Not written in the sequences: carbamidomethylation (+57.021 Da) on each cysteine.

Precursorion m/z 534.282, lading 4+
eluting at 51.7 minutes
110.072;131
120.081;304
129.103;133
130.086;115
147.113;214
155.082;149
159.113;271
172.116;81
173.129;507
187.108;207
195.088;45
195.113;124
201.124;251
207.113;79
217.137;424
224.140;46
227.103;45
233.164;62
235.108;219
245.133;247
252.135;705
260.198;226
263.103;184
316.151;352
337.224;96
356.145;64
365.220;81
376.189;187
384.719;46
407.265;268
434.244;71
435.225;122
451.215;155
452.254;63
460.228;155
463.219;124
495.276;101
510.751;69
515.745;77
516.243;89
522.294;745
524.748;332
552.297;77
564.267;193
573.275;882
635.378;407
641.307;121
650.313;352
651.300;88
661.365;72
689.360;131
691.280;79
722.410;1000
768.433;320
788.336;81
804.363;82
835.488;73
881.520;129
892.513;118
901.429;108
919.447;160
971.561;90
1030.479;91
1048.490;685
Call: MLLHGHTEEPPGLSLDFLK (prob. 99%)
PTMs: none | Molecular formula: C97H152N24O28S | Backbone bonds with an ion: 15 of 18 | From protein: 5-hydroxytryptamine receptor 2C (HTR2C, P28335) | Organism: Homo sapiens | Precursor neutral mass: 2133.099 Da
Peak labels: immonium H 110.072; immonium F 120.081; y_1-H2O 129.103; y_1-NH3 130.086; y_1 147.113; int. PG 155.082; int. LS-CO 173.129; int. HG 195.088; int. PP 195.113; int. LS 201.124; a_2 217.137; int. EP 227.103; int. DF-CO 235.108; b_2 245.133; int. PPG 252.135; y_2 260.198; int. DF 263.103; int. SLD 316.151; int. EEP 356.145; int. PPGL 365.220; int. LDF 376.189; y_3 407.265; int. PPGLS 452.254; b_8²⁺ 460.228; int. SLDF 463.219; b_4 495.276; b_9-H2O²⁺ 515.745; b_9-H2O²⁺ M+1 516.243; y_4 522.294; b_9²⁺ 524.748; b_5 552.297; b_10-H2O²⁺ 564.267; b_10²⁺ 573.275; y_5 635.378; b_12-H2O²⁺ 641.307; b_12²⁺ 650.313; a_6 661.365; b_6 689.360; y_6 722.410; y_7 835.488; y_8 892.513; b_8-H2O 901.429; b_8 919.447; y_9-H2O 971.561; b_9-H2O 1030.479; b_9 1048.490

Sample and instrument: The biological material was derived from Homo sapiens. Fragment ions were generated by HCD.